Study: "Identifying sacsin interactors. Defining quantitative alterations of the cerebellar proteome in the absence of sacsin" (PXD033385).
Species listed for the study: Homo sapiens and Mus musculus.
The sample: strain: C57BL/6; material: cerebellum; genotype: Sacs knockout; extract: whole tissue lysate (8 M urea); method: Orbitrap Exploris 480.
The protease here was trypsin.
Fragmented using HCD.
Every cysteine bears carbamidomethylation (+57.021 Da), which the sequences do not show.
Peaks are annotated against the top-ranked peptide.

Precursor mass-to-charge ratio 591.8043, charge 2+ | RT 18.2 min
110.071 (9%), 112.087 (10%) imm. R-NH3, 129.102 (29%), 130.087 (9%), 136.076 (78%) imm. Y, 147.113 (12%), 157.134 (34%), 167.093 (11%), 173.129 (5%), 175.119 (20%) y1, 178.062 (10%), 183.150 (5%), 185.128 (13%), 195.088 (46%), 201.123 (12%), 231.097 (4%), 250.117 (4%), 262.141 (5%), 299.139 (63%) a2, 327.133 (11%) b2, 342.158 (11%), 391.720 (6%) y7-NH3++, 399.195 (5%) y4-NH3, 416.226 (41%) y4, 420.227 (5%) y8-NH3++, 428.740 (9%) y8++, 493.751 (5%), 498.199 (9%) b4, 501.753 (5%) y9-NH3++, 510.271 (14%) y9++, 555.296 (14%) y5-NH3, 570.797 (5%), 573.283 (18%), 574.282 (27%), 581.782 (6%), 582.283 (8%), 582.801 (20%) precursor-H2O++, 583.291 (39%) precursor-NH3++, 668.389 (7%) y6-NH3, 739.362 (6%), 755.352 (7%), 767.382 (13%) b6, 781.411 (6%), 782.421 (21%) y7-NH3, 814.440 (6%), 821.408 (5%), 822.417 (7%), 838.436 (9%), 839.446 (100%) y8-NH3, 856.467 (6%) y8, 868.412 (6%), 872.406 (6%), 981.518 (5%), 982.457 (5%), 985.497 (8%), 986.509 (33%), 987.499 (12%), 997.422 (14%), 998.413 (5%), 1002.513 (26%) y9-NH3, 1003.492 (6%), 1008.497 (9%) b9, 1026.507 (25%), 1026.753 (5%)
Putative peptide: YYGNIRPSGR (95%)
Elemental formula: C52H79N17O15
Theoretical neutral mass: 1181.5942 Da
Mass error: -0.1 ppm
Explained intensity: 53%
Cleavages seen: 5 of 9
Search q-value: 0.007
Protein: Inositol 1,4,5-trisphosphate-gated calcium channel ITPR1 (Itpr1, P11881)
Position in protein: 1743-1752
Species: Mus musculus
Neutral mass: 1181.594 Da